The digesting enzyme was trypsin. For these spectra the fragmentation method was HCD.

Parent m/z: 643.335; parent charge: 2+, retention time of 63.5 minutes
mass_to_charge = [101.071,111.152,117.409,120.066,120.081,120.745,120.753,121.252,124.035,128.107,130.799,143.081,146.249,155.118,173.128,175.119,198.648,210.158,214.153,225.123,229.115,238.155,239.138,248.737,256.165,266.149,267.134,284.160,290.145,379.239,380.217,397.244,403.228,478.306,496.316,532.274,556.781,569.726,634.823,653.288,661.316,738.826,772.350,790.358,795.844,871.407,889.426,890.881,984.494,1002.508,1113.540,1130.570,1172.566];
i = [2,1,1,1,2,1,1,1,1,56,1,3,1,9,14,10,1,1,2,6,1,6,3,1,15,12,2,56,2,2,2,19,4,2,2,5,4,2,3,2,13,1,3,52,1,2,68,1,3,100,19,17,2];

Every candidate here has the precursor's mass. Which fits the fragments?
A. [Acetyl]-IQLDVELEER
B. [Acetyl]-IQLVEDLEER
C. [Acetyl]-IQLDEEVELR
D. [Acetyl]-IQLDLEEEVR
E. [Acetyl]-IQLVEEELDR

Selected: E, [Acetyl]-IQLVEEELDR. Matching the b and y ions to the spectrum gives 6 for A, 9 for B, 6 for C, 9 for D and 12 for E.

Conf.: near certain, 99%
Matched peaks: 101.071 [imm Q], 128.107 [a_1], 175.119 [y_1], 256.165 [a_2], 266.149 [b_2-H2O], 267.134 [b_2-NH3], 284.160 [b_2], 290.145 [y_2], 380.217 [b_3-NH3], 397.244 [b_3], 403.228 [y_3], 478.306 [b_4-H2O], 496.316 [b_4], 532.274 [y_4], 556.781 [y_9-H2O++], 634.823 [p-NH3++], 661.316 [y_5], 772.350 [y_6-H2O], 790.358 [y_6], 871.407 [y_7-H2O], 889.426 [y_7], 984.494 [y_8-H2O], 1002.508 [y_8], 1113.540 [y_9-NH3], 1130.570 [y_9]